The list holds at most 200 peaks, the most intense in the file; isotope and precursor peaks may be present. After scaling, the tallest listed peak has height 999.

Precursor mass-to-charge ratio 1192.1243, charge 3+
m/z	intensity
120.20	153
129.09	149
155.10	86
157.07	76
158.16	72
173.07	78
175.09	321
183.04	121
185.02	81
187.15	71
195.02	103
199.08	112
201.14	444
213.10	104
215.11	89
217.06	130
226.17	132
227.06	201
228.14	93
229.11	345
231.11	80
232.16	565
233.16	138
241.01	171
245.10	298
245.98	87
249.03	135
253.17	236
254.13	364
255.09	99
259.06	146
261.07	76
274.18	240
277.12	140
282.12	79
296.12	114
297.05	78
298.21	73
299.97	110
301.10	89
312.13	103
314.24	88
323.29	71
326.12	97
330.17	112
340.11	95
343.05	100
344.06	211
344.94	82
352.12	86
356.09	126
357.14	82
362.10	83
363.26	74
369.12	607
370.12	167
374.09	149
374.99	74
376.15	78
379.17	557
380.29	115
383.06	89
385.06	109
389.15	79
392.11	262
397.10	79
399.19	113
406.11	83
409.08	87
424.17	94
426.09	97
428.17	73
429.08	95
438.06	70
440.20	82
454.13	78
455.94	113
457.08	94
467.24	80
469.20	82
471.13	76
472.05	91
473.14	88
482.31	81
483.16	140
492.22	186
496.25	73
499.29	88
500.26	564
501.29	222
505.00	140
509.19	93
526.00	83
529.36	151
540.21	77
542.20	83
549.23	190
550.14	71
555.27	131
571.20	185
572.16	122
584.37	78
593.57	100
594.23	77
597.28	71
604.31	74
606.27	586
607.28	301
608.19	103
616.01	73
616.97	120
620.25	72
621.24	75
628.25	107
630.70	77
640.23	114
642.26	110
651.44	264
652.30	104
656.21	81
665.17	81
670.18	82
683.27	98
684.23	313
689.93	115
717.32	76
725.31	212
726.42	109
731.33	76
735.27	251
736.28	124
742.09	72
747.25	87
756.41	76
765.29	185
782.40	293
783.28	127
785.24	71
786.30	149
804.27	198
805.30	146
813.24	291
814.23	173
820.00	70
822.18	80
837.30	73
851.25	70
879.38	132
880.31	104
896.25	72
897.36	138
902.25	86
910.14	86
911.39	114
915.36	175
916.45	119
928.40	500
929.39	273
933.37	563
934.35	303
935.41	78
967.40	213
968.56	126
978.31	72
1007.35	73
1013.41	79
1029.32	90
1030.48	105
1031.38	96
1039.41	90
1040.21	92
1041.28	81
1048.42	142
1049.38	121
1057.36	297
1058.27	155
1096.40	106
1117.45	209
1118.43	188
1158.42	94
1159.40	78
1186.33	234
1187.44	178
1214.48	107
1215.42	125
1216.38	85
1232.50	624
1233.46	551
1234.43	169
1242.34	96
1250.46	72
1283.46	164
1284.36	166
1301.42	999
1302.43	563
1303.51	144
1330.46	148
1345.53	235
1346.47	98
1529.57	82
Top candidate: RPDGEEEDEEDIDLFEDIDS[Phospho]DES[Phospho]EGGLFGR, probability 99%
Mods: phosphorylation on S20 and phosphorylation on S23 | Elemental formula: C141H210N36O69P2 | Observed mass: 3573.351 Da
Explained peaks:
b11: 1301.42
b3: 369.12
y6: 606.27
y2: 232.16
y9-H3PO4: 933.37
b11+i: 1302.43
y3: 379.17
b8: 928.40
b2: 254.13
y1: 175.09
b6: 684.23
y9-H3PO4+i: 934.35
y6+i: 607.28
b9: 1057.36
b7: 813.24
b8+i: 929.39
b11(2+): 651.44
y7: 735.27
y5: 549.23
y4: 492.22
b13(2+): 765.29
b7+i: 814.23
b3+i: 370.12
b11-NH3: 1284.36
b11-H2O: 1283.46
b9+i: 1058.27
b9(2+): 529.36
a1: 129.09
y12-H3PO4: 1330.46
y10-H3PO4: 1048.42
b5: 555.27
y11-H3PO4 or b20(2+): 1215.42
y7+i: 736.28
y3+i: 380.29
b4: 426.09
y9: 1031.38
y2-NH3: 215.11
y8: 902.25
b3-NH3: 352.12
y3-NH3: 362.10
b13: 1529.57
b3(2+): 185.02
y9-H3PO4(2+): 467.24
y9-H2O: 1013.41
y1-H2O: 157.07
y7-H2O: 717.32
y21-H2O(2+): 1250.46
y5+i: 550.14

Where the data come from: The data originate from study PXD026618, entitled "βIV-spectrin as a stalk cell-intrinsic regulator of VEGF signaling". The sample comes from Mus musculus. Conditions of this sample: material: endothelial cells; extract: phosphopeptide enrichment, TiO2. Instrument for these spectra: Orbitrap Fusion Lumos. Fragment tolerance: 0.5 m/z.